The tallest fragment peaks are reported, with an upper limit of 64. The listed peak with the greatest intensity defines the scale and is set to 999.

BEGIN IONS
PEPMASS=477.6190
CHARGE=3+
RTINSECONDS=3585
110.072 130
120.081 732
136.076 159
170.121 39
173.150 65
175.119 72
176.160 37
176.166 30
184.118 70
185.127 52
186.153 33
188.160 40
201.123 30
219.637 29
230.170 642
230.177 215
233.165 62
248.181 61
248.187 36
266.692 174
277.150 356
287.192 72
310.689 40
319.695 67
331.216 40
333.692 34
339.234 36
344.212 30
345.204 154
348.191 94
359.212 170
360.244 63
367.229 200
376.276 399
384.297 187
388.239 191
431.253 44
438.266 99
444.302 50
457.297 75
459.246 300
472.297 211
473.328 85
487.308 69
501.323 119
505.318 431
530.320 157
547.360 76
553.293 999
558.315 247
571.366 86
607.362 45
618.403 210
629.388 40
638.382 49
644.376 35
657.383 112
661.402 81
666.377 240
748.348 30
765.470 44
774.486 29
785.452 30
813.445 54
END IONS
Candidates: {"[TMT6plex]-HADIFLEK[TMT6plex]": "almost certain"}
Modified residues: a TMT 6/10/11-plex tag on the N-terminus and a TMT 6/10/11-plex tag on K8
Elemental formula: C61[13C]8H109N13[15N]2O17
Monoisotopic mass: 1429.8335 Da
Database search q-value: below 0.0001
Source protein: Inositol 1,4,5-trisphosphate-gated calcium channel ITPR2 (ITPR2, Q14571)
Species: Homo sapiens
Precursor neutral mass: 1429.835 Da
Order taken from the database: none
Peak identities:
- immonium H, 110.072
- immonium F, 120.081
- b(1) 2+, 184.118
- b(2) 2+, 219.637
- tag ion, 230.170
- b(3) 2+, 277.150
- b(4) 2+, 333.692
- a(1), 339.234
- b(1), 367.229
- y(1), 376.276
- b(2), 438.266
- y(2)-H2O, 487.308
- y(2), 505.318
- b(3), 553.293
- y(3), 618.403
- a(4), 638.382
- b(4), 666.377
- y(4), 765.470
- a(5), 785.452
- b(5), 813.445

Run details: The origin of the sample is Homo sapiens. Sample details: run type: fraction series; material: cells; fraction: 4. Proteins were subjected to digestion with trypsin. Instrument and fragmentation method: Q Exactive HF, HCD.